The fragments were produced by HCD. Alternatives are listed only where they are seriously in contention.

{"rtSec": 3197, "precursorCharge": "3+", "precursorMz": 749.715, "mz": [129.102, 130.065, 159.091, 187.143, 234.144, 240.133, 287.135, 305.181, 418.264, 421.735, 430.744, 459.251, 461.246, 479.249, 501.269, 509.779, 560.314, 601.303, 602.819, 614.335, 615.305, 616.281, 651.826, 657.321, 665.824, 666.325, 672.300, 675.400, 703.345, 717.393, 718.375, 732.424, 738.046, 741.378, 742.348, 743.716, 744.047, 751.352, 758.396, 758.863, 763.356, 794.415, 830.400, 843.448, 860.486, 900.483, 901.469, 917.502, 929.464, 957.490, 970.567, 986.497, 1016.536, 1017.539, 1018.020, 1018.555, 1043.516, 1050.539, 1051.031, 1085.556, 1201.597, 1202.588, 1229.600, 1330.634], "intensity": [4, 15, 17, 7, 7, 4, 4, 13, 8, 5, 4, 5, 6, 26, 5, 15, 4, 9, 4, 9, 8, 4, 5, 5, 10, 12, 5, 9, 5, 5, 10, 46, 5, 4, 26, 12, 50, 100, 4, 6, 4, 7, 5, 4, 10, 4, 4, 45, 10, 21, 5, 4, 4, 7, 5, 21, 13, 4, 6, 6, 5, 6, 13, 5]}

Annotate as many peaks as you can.
129.102: y1-H2O
159.091: imm. W
240.133: b2-H2O
287.135: int(TGQ)
305.181: y3
418.264: y4
421.735: y9-H2O²⁺
430.744: y9²⁺
459.251: y10²⁺
501.269: y11-NH3²⁺
509.779: y11²⁺
602.819: y12²⁺
614.335: b5
615.305: b11²⁺
657.321: b12-NH3²⁺
665.824: b12²⁺
666.325: b12²⁺ iso1
675.400: y7
732.424: y8
743.716: precursor-H2O³⁺
744.047: precursor-NH3³⁺
830.400: b7
843.448: y9-NH3
860.486: y9
900.483: y10-NH3
917.502: y10
929.464: b8
986.497: b9
1018.555: y11
1043.516: b10
1051.031: b21²⁺
1201.597: a11
1229.600: b11
1330.634: b12

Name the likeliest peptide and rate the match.
#1 KEIGWTDVGGWTGQGGSILGTK, 0.99

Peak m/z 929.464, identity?
The peak at m/z 929.464 is assigned to b8, which represents the first 8 residues (KEIGWTDV), charge 1+.